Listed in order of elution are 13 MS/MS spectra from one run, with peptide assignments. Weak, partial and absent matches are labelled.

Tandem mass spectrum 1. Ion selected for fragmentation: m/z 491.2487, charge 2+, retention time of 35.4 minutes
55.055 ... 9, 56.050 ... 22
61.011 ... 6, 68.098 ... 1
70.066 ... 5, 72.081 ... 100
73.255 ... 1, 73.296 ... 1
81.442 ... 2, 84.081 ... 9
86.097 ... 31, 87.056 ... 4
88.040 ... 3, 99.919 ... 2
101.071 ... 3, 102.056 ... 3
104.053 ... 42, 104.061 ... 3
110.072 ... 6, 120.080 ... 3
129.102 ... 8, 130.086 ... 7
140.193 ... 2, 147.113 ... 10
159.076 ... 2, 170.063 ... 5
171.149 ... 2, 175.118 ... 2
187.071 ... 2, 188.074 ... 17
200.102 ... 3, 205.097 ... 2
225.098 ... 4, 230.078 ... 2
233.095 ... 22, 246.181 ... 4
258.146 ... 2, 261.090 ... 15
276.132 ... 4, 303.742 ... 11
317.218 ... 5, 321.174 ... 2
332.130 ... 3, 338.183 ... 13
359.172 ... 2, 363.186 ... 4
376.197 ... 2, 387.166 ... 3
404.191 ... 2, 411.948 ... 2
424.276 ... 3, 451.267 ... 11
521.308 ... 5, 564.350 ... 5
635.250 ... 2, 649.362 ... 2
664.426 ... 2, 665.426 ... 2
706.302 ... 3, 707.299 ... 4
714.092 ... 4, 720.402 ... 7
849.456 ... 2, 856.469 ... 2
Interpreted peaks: 147.113 [y1] | 246.181 [y2] | 317.218 [y3] | 521.308 [y5] | 649.362 [y6] | 720.402 [y7] | 261.090 [b2] | 332.130 [b3] | 129.102 [y1-H2O] | 130.086 [y1-NH3] | 233.095 [a2] | 200.102 [AQ internal] | 205.097 [GF internal] | 276.132 [GFA internal] | 404.191 [AQGF internal] | 72.081 [immonium V] | 84.081 [immonium K-NH3] | 101.071 [immonium Q] | 102.056 [immonium E] | 104.053 [immonium M] | 120.080 [immonium F]
Possible identities:
1. MEAQGFAVK selected as M+1 (99%)
Formula: C43H69N11O13S; Cleavages seen: 6 of 8; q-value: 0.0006; Protein match: DNA polymerase I (polA, A0ABM9MRW5)

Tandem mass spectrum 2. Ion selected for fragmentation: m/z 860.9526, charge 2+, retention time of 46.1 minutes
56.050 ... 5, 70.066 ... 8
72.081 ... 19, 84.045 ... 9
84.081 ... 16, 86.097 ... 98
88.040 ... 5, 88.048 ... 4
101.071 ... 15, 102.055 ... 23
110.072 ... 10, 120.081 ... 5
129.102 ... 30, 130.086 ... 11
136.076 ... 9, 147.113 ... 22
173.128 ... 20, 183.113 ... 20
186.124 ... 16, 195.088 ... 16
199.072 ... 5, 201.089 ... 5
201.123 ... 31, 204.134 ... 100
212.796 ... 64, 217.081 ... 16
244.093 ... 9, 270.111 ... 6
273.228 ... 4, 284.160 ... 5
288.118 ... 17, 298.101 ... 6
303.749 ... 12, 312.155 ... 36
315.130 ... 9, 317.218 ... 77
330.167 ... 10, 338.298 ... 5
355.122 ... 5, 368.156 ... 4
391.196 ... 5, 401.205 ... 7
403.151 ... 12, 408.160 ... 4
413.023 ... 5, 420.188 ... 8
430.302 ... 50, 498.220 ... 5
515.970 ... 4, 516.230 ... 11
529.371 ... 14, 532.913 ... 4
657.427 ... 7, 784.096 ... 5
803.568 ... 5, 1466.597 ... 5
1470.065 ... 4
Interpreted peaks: 147.113 [y1] | 204.134 [y2] | 317.218 [y3] | 430.302 [y4] | 529.371 [y5] | 657.427 [y6] | 201.123 [b2] | 330.167 [b3] | 401.205 [b4] | 516.230 [b5] | 129.102 [y1-H2O] | 130.086 [y1-NH3] | 186.124 [y2-H2O] | 183.113 [b2-H2O] | 312.155 [b3-H2O] | 498.220 [b5-H2O] | 173.128 [a2] | 199.072 [SE-H2O internal] | 201.089 [EA internal] | 217.081 [SE internal] | 244.093 [DQ internal] | 270.111 [SEA-H2O internal] | 288.118 [SEA internal] | 315.130 [ADQ internal] | 391.196 [YQV internal] | 420.188 [QQY internal] | 72.081 [immonium V] | 84.045 [immonium E-H2O] | 84.081 [immonium K-NH3] | 86.097 [immonium L/I] | 88.040 [immonium D] | 101.071 [immonium Q] | 102.055 [immonium E] | 136.076 [immonium Y]
Possible identities:
1. LSEADQQQYQVILGK selected as M+1 (99%)
Formula: C75H122N20O26; Cleavages seen: 10 of 14; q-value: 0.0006; Protein match: Deoxyribodipyrimidine photo-lyase (FTRO_0060590, A0A3F3HH02)

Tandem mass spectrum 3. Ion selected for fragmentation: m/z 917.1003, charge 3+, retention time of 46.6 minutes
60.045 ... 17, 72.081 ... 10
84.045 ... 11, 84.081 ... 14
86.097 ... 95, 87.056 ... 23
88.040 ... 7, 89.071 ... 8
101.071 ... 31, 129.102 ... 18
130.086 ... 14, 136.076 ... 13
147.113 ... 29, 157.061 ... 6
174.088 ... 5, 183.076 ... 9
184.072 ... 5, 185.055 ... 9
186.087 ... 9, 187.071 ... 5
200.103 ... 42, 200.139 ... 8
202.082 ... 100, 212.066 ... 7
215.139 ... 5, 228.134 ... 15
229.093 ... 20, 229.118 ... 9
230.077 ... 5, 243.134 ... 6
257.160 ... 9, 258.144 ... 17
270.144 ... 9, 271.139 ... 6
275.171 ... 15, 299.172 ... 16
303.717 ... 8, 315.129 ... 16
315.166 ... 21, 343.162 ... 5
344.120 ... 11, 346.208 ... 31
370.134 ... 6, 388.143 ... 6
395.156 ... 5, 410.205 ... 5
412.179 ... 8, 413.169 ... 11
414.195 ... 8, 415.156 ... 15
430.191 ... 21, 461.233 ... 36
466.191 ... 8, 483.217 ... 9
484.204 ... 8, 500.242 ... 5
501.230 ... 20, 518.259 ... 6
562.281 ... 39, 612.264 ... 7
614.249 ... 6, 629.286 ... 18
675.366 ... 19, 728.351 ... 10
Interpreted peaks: 147.113 [y1] | 275.171 [y2] | 346.208 [y3] | 461.233 [y4] | 562.281 [y5] | 675.366 [y6] | 202.082 [b2] | 315.166 [b3] | 430.191 [b4] | 501.230 [b5] | 629.286 [b6] | 728.351 [b7] | 129.102 [y1-H2O] | 130.086 [y1-NH3] | 257.160 [y2-H2O] | 258.144 [y2-NH3] | 184.072 [b2-H2O] | 185.055 [b2-NH3] | 412.179 [b4-H2O] | 413.169 [b4-NH3] | 483.217 [b5-H2O] | 484.204 [b5-NH3] | 612.264 [b6-NH3] | 60.045 [a1] | 174.088 [a2] | 186.087 [AN internal] | 187.071 [DA internal] | 200.103 [AQ internal] | 200.139 [NL-CO internal] | 215.139 [LT internal] | 228.134 [NL internal] | 229.093 [NN internal] | 229.118 [LD internal] | 230.077 [ND internal] | 271.139 [AQA internal] | 299.172 [AQV internal] | 315.129 [DAQ internal] | 343.162 [NLD internal] | 344.120 [NND internal] | 414.195 [NLDA internal] | 415.156 [ANND internal] | 72.081 [immonium V] | 84.045 [immonium Q-NH3] | 84.081 [immonium K-NH3] | 86.097 [immonium L/I] | 87.056 [immonium N] | 88.040 [immonium D] | 101.071 [immonium Q] | 136.076 [immonium Y]
Possible identities:
1. SNLDAQVAQANNDINNNNYLTDAQK selected as M+1 (95%)
Formula: C112H178N36O45; Cleavages seen: 12 of 24; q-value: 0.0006; Protein match: Extracellular matrix binding protein (FTRO_0010700, A0A3F3H027)

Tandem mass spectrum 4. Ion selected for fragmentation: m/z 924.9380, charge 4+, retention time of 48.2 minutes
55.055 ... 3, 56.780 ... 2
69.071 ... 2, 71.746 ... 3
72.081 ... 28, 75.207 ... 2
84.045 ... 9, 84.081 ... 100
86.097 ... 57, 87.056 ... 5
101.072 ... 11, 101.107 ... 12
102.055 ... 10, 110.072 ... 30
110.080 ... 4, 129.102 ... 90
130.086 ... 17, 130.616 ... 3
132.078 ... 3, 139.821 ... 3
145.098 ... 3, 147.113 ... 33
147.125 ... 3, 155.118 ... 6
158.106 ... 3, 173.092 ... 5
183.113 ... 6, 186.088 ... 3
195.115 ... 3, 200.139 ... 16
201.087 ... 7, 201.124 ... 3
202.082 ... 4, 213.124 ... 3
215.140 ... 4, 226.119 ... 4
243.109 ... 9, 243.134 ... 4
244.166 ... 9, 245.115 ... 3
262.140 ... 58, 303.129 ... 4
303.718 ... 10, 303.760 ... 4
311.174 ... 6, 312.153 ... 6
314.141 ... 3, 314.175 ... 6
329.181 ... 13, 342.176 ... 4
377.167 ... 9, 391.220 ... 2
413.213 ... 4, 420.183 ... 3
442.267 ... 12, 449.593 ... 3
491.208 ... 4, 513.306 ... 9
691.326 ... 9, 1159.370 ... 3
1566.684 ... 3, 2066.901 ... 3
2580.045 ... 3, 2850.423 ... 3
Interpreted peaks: 147.113 [y1] | 262.140 [y2] | 377.167 [y3] | 491.208 [y4] | 691.326 [y6] | 200.139 [b2] | 329.181 [b3] | 442.267 [b4] | 513.306 [b5] | 314.175 [b6++] | 129.102 [y1-H2O] | 130.086 [y1-NH3] | 245.115 [y2-NH3] | 183.113 [b2-NH3] | 311.174 [b3-H2O] | 312.153 [b3-NH3] | 213.124 [b4-NH3++] | 101.107 [a1] | 173.092 [AE-CO internal] | 186.088 [AN internal] | 201.087 [AE internal] | 201.124 [IS internal] | 215.140 [EL-CO internal] | 243.109 [NQ internal] | 243.134 [EL internal] | 342.176 [NQV internal] | 413.213 [ANQV internal] | 72.081 [immonium V] | 84.045 [immonium E-H2O] | 84.081 [immonium K-NH3] | 86.097 [immonium L/I] | 87.056 [immonium N] | 101.072 [immonium Q] | 102.055 [immonium E] | 110.072 [immonium H]
Possible identities:
1. KAELANQVVDQEDQDRNDIEISEHDLSLNDDK selected as M+1 (85%)
Formula: C151H243N45O63; Cleavages seen: 10 of 31; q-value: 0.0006; Protein match: YtxH domain-containing protein (FTRO_0060130, A0A3F3H3V3)

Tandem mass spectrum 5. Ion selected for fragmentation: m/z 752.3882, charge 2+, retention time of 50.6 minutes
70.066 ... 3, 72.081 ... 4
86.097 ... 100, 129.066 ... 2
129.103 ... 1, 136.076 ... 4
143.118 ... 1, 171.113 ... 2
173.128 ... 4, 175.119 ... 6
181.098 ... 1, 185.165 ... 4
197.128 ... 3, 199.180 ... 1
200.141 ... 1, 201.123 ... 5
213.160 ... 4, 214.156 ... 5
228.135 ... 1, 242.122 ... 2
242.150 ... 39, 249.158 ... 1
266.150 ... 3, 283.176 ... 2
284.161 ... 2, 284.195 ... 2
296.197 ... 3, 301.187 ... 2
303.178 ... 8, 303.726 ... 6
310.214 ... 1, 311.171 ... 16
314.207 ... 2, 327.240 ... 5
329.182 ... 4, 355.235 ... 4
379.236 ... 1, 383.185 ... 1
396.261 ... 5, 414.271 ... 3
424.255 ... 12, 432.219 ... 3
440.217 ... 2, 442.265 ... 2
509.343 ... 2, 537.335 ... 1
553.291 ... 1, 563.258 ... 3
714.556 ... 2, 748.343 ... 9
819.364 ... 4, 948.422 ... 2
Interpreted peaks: 175.119 [y1] | 303.178 [y3] | 432.219 [y4] | 563.258 [y5] | 748.343 [y7] | 948.422 [y9] | 129.066 [b2] | 242.150 [b3] | 355.235 [b4] | 442.265 [b5] | 424.255 [b5-H2O] | 537.335 [b6-H2O] | 214.156 [a3] | 327.240 [a4] | 414.271 [a5] | 143.118 [GI-CO internal] | 171.113 [GI internal] | 173.128 [LS-CO internal] | 201.123 [LS internal] | 284.195 [GIL internal] | 296.197 [ILS-H2O internal] | 314.207 [ILS internal] | 86.097 [immonium L/I]
Possible identities:
1. AGILSIEAGQMEGAR selected as M+1 (99%)
Formula: C62H107N19O22S; Cleavages seen: 10 of 14; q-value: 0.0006

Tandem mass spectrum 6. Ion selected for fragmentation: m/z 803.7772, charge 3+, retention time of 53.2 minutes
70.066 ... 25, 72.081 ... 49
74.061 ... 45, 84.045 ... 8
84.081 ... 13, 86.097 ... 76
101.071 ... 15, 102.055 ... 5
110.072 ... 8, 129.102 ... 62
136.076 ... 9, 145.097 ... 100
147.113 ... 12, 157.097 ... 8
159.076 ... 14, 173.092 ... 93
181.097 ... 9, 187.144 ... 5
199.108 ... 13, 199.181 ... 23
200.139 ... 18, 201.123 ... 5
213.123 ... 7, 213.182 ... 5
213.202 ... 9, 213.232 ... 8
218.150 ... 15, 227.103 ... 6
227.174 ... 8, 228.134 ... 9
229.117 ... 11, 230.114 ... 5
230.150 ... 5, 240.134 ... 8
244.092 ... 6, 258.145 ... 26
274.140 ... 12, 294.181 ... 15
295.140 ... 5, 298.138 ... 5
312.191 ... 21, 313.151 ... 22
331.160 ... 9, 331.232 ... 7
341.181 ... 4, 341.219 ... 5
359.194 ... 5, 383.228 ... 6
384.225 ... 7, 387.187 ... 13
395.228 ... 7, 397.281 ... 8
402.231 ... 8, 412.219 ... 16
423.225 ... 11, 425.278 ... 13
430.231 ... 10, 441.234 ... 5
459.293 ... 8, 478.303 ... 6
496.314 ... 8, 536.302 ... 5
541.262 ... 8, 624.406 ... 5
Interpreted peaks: 147.113 [y1] | 74.061 [y1++] | 218.150 [y2] | 331.232 [y3] | 459.293 [y5] | 230.150 [y5++] | 173.092 [b2] | 274.140 [b3] | 331.160 [b4] | 430.231 [b5] | 129.102 [y1-H2O] | 200.139 [y2-H2O] | 201.123 [y2-NH3] | 313.151 [b4-H2O] | 412.219 [b5-H2O] | 541.262 [b6-H2O] | 145.097 [a2] | 157.097 [GV internal] | 159.076 [TG internal] | 181.097 [PT-H2O internal] | 199.108 [PT internal] | 199.181 [II-CO internal] | 227.103 [EP internal] | 227.174 [II internal] | 229.117 [VE internal] | 230.114 [ATG internal] | 240.134 [TGV-H2O internal] | 258.145 [TGV internal] | 294.181 [PTI-H2O internal] | 298.138 [PEA internal] | 312.191 [PTI internal] | 387.187 [TGVE internal] | 425.278 [PTII internal] | 441.234 [EPTI internal] | 496.314 [PTIIA internal] | 624.406 [PTIIAK internal] | 70.066 [immonium P] | 72.081 [immonium V] | 84.045 [immonium E-H2O] | 84.081 [immonium K-NH3] | 86.097 [immonium L/I] | 102.055 [immonium E]
Possible identities:
1. TATGVEPTIIAKPEAPIMEGALAK selected as M+1 (80%)

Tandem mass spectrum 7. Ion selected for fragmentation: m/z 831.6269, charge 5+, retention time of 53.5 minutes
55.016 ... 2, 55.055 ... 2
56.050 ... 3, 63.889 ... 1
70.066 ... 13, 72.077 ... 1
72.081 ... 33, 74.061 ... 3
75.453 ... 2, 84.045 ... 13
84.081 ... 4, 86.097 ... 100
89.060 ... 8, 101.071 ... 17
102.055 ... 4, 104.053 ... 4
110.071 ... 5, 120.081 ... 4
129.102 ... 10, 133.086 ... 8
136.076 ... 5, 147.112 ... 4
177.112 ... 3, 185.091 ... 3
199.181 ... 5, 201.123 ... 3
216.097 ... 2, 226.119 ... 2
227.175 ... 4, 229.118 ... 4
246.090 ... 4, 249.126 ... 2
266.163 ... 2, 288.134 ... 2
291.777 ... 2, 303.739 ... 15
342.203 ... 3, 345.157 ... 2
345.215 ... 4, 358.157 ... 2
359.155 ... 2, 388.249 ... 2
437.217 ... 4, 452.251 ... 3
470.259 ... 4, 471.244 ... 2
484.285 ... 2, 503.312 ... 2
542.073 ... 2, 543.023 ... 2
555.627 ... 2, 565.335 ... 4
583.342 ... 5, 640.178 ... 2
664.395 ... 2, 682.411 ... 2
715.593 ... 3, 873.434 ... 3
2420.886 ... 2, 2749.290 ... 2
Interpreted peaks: 147.112 [y1] | 74.061 [y1++] | 345.215 [y3] | 873.434 [y8] | 437.217 [y8++] | 266.163 [b2] | 129.102 [y1-H2O] | 229.118 [y4-NH3++] | 185.091 [PS internal] | 199.181 [LI-CO internal] | 216.097 [TN internal] | 226.119 [PQ internal] | 227.175 [LI internal] | 342.203 [IDI internal] | 471.244 [IDIE internal] | 70.066 [immonium P] | 72.081 [immonium V] | 84.045 [immonium E-H2O] | 84.081 [immonium K-NH3] | 86.097 [immonium L/I] | 101.071 [immonium Q] | 102.055 [immonium E] | 110.071 [immonium H] | 136.076 [immonium Y]
Possible identities:
1. KHQKPSNEYPQGGVIDIEAPIHASNVQLIDPSTNEPTK selected as M+2 (55%)

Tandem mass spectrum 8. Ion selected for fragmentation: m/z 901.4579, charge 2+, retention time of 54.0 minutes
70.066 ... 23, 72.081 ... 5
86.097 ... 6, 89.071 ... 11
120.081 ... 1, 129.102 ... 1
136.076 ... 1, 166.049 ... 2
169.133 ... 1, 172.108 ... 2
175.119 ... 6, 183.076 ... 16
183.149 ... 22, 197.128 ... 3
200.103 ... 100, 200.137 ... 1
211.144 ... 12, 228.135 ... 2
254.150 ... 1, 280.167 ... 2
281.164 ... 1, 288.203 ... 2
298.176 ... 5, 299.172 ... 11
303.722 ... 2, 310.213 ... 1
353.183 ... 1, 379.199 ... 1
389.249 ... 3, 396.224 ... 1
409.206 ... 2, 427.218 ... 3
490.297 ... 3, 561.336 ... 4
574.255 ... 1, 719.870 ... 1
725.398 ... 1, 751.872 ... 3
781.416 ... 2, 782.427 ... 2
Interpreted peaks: 175.119 [y1] | 288.203 [y2] | 389.249 [y3] | 490.297 [y4] | 561.336 [y5] | 781.416 [y7] | 200.103 [b2] | 299.172 [b3] | 396.224 [b4] | 183.076 [b2-NH3] | 281.164 [b3-H2O] | 379.199 [b4-NH3] | 172.108 [a2] | 169.133 [VP-CO internal] | 183.149 [PL-CO internal] | 197.128 [VP internal] | 200.137 [QV-CO internal] | 211.144 [PL internal] | 228.135 [QV internal] | 280.167 [PLS-H2O internal] | 298.176 [PLS internal] | 310.213 [VPL internal] | 427.218 [PLSE internal] | 574.255 [PLSEM[+15.9949] internal] | 70.066 [immonium P] | 72.081 [immonium V] | 86.097 [immonium L/I] | 120.081 [immonium F] | 136.076 [immonium Y]
Possible identities:
1. AQVPLSEM[+15.9949]FGYATTLR selected as M+2 (99%)
Formula: C80H126N20O25S; Cleavages seen: 9 of 15; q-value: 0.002; Protein match: Elongation factor G (fusA, A0A3F3HA15)

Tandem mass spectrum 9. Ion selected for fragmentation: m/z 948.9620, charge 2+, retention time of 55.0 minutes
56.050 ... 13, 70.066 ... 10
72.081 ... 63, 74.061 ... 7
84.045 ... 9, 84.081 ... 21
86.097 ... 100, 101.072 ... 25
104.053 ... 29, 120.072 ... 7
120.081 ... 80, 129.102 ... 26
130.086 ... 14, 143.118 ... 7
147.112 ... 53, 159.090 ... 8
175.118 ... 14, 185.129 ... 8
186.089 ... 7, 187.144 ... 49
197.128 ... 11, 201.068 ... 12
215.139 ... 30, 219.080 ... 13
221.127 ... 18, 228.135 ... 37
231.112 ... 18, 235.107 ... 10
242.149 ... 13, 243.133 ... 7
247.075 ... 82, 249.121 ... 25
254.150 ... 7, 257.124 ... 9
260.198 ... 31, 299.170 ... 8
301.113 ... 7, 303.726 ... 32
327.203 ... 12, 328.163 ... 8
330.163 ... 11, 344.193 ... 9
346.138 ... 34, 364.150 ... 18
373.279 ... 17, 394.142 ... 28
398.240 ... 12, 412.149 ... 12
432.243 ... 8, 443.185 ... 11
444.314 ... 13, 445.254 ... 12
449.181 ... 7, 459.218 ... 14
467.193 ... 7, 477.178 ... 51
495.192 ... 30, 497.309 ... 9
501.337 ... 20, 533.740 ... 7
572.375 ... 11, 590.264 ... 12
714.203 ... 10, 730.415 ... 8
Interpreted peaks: 147.112 [y1] | 260.198 [y2] | 373.279 [y3] | 444.314 [y4] | 501.337 [y5] | 572.375 [y6] | 247.075 [b2] | 394.142 [b3] | 495.192 [b4] | 129.102 [y1-H2O] | 130.086 [y1-NH3] | 477.178 [b4-H2O] | 590.264 [b5-H2O] | 219.080 [a2] | 467.193 [a4] | 185.129 [AI internal] | 187.144 [TI-CO internal] | 197.128 [TI-H2O internal] | 215.139 [TI internal] | 221.127 [FT-CO internal] | 231.112 [FT-H2O internal] | 242.149 [GAI internal] | 249.121 [FT internal] | 257.124 [QAG internal] | 328.163 [QAGA internal] | 330.163 [TID internal] | 346.138 [DFT-H2O internal] | 364.150 [DFT internal] | 443.185 [QDQA internal] | 74.061 [immonium T] | 84.045 [immonium E-H2O] | 84.081 [immonium K-NH3] | 86.097 [immonium L/I] | 101.072 [immonium Q] | 104.053 [immonium M] | 120.081 [immonium F]
Possible identities:
1. MDFTIDETQDQAGAIIK selected as M+1 (99%)
Formula: C81H130N20O30S; Cleavages seen: 9 of 16; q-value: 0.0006; Protein match: Cell division protein FtsZ (ftsZ, A0A3F3GWZ9)

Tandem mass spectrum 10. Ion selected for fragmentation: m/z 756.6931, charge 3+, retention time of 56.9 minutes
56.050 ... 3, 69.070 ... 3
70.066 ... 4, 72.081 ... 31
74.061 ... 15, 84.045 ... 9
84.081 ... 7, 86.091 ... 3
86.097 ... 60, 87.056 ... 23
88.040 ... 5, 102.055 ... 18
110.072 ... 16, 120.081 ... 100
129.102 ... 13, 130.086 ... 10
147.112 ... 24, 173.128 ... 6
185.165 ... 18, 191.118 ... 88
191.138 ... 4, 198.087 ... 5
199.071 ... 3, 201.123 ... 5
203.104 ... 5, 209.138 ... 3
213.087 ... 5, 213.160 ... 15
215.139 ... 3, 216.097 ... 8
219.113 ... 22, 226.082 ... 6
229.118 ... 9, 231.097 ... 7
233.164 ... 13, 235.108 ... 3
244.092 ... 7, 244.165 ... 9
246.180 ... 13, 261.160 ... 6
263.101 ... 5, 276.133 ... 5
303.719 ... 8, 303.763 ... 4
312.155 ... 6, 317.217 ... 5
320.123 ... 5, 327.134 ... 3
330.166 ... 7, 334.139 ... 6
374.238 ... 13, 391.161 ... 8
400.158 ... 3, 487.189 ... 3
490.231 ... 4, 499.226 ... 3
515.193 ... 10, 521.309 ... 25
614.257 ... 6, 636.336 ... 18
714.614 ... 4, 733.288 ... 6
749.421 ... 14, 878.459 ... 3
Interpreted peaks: 147.112 [y1] | 74.061 [y1++] | 246.180 [y2] | 317.217 [y3] | 374.238 [y4] | 521.309 [y5] | 261.160 [y5++] | 636.336 [y6] | 749.421 [y7] | 878.459 [y8] | 219.113 [b2] | 334.139 [b3] | 733.288 [b6] | 129.102 [y1-H2O] | 130.086 [y1-NH3] | 191.118 [a2] | 198.087 [NT-H2O internal] | 201.123 [ID-CO internal] | 203.104 [TE-CO internal] | 213.087 [TE-H2O internal] | 216.097 [NT internal] | 226.082 [NE-H2O internal] | 229.118 [ID internal] | 231.097 [TE internal] | 235.108 [FD-CO internal] | 244.092 [NE internal] | 263.101 [FD internal] | 276.133 [FGA internal] | 320.123 [DFG internal] | 391.161 [DFGA internal] | 400.158 [DFH internal] | 499.226 [DFHV internal] | 72.081 [immonium V] | 84.045 [immonium E-H2O] | 84.081 [immonium K-NH3] | 86.097 [immonium L/I] | 87.056 [immonium N] | 88.040 [immonium D] | 102.055 [immonium E] | 110.072 [immonium H] | 120.081 [immonium F]
Possible identities:
1. AFDDFHVVNENTEIDFGAVK selected as M+1 (98%)
Formula: C102H147N25O34; Cleavages seen: 11 of 19; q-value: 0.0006

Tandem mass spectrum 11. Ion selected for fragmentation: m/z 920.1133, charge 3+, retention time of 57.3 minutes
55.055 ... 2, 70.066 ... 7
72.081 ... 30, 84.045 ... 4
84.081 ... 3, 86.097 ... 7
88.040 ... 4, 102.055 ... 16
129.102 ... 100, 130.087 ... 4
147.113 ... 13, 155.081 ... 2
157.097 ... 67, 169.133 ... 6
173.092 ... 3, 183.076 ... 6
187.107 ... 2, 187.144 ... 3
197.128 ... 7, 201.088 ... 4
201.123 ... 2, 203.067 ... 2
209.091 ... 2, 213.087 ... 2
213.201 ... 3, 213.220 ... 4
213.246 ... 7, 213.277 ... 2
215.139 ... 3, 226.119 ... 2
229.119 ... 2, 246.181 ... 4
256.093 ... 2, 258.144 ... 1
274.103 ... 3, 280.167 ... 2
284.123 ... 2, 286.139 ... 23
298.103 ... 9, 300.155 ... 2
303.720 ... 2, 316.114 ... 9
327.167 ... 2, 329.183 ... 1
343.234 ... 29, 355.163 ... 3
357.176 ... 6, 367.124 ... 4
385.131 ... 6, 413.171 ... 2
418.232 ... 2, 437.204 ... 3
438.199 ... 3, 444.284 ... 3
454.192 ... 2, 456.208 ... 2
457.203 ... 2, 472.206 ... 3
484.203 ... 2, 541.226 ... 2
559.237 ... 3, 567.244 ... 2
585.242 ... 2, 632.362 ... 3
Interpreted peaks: 147.113 [y1] | 246.181 [y2] | 343.234 [y3] | 444.284 [y4] | 632.362 [y6] | 157.097 [b2] | 286.139 [b3] | 357.176 [b4] | 472.206 [b5] | 559.237 [b6] | 130.087 [y1-NH3] | 454.192 [b5-H2O] | 541.226 [b6-H2O] | 129.102 [a2] | 258.144 [a3] | 329.183 [a4] | 169.133 [PV-CO internal] | 173.092 [EA-CO internal] | 183.076 [EA-H2O internal] | 187.107 [SV internal] | 187.144 [TI-CO internal] | 197.128 [PV internal] | 201.088 [EA internal] | 201.123 [VT internal] | 203.067 [DS internal] | 213.087 [PD internal] | 215.139 [TI internal] | 229.119 [VE internal] | 256.093 [ADS-H2O internal] | 274.103 [ADS internal] | 298.103 [EAD-H2O internal] | 300.155 [VEA internal] | 316.114 [EAD internal] | 70.066 [immonium P] | 72.081 [immonium V] | 84.045 [immonium E-H2O] | 84.081 [immonium K-NH3] | 86.097 [immonium L/I] | 88.040 [immonium D] | 102.055 [immonium E]
Possible identities:
1. GVEADSVTISEDYRPDFMLSTTPVK selected as M+1 (90%)
Formula: C120H189N29O43S; Cleavages seen: 10 of 24; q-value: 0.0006

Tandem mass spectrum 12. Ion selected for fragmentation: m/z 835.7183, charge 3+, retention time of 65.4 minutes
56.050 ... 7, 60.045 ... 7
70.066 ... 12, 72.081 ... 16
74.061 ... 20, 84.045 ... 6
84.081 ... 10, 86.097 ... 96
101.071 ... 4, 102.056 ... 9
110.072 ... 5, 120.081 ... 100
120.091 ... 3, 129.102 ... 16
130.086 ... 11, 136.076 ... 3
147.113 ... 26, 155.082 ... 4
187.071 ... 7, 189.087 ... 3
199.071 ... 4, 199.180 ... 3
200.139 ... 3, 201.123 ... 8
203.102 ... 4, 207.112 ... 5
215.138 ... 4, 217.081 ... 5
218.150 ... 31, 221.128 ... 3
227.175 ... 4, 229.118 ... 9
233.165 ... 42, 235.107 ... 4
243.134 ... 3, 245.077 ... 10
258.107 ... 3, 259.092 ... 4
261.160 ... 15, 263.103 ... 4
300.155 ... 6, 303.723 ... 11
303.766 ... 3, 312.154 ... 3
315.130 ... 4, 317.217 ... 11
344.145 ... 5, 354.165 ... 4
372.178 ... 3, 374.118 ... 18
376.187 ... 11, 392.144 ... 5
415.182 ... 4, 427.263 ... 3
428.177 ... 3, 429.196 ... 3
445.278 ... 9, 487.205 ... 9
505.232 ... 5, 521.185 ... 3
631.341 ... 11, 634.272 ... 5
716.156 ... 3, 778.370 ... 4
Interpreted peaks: 147.113 [y1] | 74.061 [y1++] | 218.150 [y2] | 317.217 [y3] | 445.278 [y4] | 631.341 [y6] | 778.370 [y7] | 261.160 [b2] | 376.187 [b3] | 505.232 [b4] | 634.272 [b5] | 129.102 [y1-H2O] | 130.086 [y1-NH3] | 200.139 [y2-H2O] | 201.123 [y2-NH3] | 427.263 [y4-H2O] | 233.165 [a2] | 187.071 [AD internal] | 189.087 [TS internal] | 199.071 [DT-H2O internal] | 207.112 [SF-CO internal] | 215.138 [EL-CO internal] | 217.081 [DT internal] | 229.118 [DL internal] | 235.107 [SF internal] | 243.134 [EL internal] | 245.077 [DE internal] | 258.107 [EQ internal] | 259.092 [EE internal] | 263.103 [FD internal] | 300.155 [LAD internal] | 315.130 [GEQ internal] | 344.145 [DLD internal] | 354.165 [EEL-H2O internal] | 372.178 [EEL internal] | 374.118 [DEE internal] | 392.144 [FDE internal] | 415.182 [ADLD internal] | 429.196 [ELAD internal] | 487.205 [DEEL internal] | 521.185 [FDEE internal] | 60.045 [immonium S] | 72.081 [immonium V] | 84.045 [immonium E-H2O] | 84.081 [immonium K-NH3] | 86.097 [immonium L/I] | 101.071 [immonium Q] | 102.056 [immonium E] | 120.081 [immonium F]
Possible identities:
1. LFDEELADLDTSFTEM[+15.9949]GEQVAK selected as M+1 (90%)
Formula: C108H166N24O42S; Cleavages seen: 10 of 21; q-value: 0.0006; Protein match: Phosphate-specific transport system accessory protein PhoU (FTRO_0013590, A0A3F3H1B1)

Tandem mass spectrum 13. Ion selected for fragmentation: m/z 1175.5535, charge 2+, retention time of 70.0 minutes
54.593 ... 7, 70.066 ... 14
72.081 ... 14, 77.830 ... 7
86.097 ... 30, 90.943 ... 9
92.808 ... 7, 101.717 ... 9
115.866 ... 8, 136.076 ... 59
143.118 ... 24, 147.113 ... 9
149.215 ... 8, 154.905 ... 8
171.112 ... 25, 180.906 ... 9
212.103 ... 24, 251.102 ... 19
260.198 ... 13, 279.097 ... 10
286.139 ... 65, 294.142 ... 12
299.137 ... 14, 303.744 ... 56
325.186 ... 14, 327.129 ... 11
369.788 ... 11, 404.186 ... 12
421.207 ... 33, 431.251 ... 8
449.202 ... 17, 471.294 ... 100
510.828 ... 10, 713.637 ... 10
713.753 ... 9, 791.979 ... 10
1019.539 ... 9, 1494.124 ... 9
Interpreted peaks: 147.113 [y1] | 260.198 [y2] | 471.294 [y4] | 171.112 [b2] | 286.139 [b3] | 449.202 [b4] | 143.118 [a2] | 421.207 [a4] | 212.103 [PN internal] | 251.102 [DY-CO internal] | 279.097 [DY internal] | 325.186 [PNL internal] | 327.129 [DPN internal] | 70.066 [immonium P] | 72.081 [immonium V] | 86.097 [immonium L/I] | 136.076 [immonium Y]
Possible identities:
1. GLDYYNDTIFEVMTTDPNLK selected as M+1 (85%)
Formula: C105H157N23O36S; Cleavages seen: 6 of 19; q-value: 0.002; Protein match: Histidine--tRNA ligase (hisS, A0ABN9YIN2)

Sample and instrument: The sample was sourced from Fructobacillus tropaeoli. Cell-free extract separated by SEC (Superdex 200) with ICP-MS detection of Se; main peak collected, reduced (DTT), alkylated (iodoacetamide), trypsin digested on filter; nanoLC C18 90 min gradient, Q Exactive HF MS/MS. Protease for the digest: trypsin. Instrument: Q Exactive HF, HCD.